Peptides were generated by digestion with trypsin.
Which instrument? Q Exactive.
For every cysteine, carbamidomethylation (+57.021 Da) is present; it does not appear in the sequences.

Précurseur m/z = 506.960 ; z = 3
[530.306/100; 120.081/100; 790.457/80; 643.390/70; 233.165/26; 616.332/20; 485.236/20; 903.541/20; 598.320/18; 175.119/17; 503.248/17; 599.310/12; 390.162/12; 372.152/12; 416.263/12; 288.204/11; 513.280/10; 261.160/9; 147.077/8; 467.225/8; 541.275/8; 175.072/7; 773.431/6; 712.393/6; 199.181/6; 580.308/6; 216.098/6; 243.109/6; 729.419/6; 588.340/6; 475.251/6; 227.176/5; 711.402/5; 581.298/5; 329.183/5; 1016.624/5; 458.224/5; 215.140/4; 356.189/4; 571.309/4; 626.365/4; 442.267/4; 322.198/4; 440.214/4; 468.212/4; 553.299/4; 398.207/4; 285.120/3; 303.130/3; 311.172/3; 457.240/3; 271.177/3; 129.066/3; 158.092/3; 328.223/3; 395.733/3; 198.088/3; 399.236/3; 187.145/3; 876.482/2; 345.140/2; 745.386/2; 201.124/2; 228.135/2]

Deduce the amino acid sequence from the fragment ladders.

The precursor sits at m/z 506.960 with charge 3+, so the neutral mass is 1517.858 Da.

Start at 19.018 (water plus a proton) and follow the y series from the C-terminus:
y1 175.119: +156.101 = R
y2 288.204: +113.085 = L/I
y3 416.263: +128.059 = Q
y4 530.306: +114.043 = N
y5 643.390: +113.084 = L/I
y6 790.457: +147.067 = F
y7 903.541: +113.084 = L/I
y8 1016.624: +113.083 = L/I
Spacing between the final y ion and MH+: 502.24 = an unresolved gap

b series | from N-terminus | start H+ (1.007):
b2 175.072: +174.065 = perhaps S + S
b4 390.162: +215.090 = a gap (could be N + T, or Q + S, in either order)
b5 503.248: +113.086 = L/I
b6 616.332: +113.084 = L/I
b7 729.419: +113.087 = L/I
b8 876.482: +147.063 = F

From these steps alone: <174.065><215.090>LLLFLNQLR. L stands for leucine or isoleucine, which have the same mass.

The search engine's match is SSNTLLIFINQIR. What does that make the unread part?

174.065 Da is SS, whose residues add up to 174.064.
215.090 Da is NT, whose residues add up to 215.091.
The whole peptide comes to 1517.857 Da, against 1517.858 measured.

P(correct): 99%
Marked peaks:
175.12 y1
288.20 y2
416.26 y3
530.31 y4
643.39 y5
322.20 y5²⁺
790.46 y6
395.73 y6²⁺
903.54 y7
1016.62 y8
175.07 b2
390.16 b4
503.25 b5
616.33 b6
729.42 b7
876.48 b8
158.09 y1-NH3
271.18 y2-NH3
399.24 y3-NH3
513.28 y4-NH3
626.37 y5-NH3
773.43 y6-NH3
372.15 b4-H2O
485.24 b5-H2O
598.32 b6-H2O
599.31 b6-NH3
711.40 b7-H2O
712.39 b7-NH3
147.08 a2
475.25 a5
588.34 a6
187.15 int(TL-CO)
198.09 int(NT-H2O)
199.18 int(LL-CO)
215.14 int(TL)
216.10 int(NT)
227.18 int(LL)
228.14 int(IN)
233.17 int(IF-CO)
243.11 int(NQ)
261.16 int(IF)
285.12 int(SNT-H2O)
303.13 int(SNT)
311.17 int(NTL-H2O)
328.22 int(TLL)
329.18 int(NTL)
356.19 int(INQ)
442.27 int(NTLL)
120.08 immonium F